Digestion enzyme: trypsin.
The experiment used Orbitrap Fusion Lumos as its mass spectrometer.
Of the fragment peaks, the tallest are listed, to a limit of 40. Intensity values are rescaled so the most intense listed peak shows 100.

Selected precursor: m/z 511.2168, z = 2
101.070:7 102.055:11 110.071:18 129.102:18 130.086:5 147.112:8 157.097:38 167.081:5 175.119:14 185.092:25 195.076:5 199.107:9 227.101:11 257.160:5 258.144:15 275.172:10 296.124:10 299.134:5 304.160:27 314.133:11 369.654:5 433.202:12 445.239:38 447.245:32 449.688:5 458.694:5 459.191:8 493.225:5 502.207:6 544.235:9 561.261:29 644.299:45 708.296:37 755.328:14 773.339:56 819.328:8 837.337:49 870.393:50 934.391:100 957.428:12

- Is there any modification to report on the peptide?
  Yes, the peptide has oxidation on M4.

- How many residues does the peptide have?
  8 residues.

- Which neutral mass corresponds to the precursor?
  The neutral mass is 1020.419 Da, from (m/z − 1.00728) × 2.

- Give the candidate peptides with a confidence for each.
  SPEM[Oxidation]QEER
Match probability: 99%

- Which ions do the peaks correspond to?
  934.391 y_7
773.339 y_6-CH4SO
870.393 y_7-CH4SO
837.337 y_6
644.299 y_5-CH4SO
157.097 a_2
708.296 y_5
561.261 y_4
304.160 y_2
185.092 b_2
175.119 y_1
433.202 y_3
227.101 internal-PE
314.133 b_3
102.055 immonium E
296.124 b_3-H2O
544.235 y_4-NH3
199.107 internal-PE-CO
819.328 y_6-H2O
101.070 immonium Q
502.207 p-H2O 2+
167.081 b_2-H2O
458.694 y_7-H2O 2+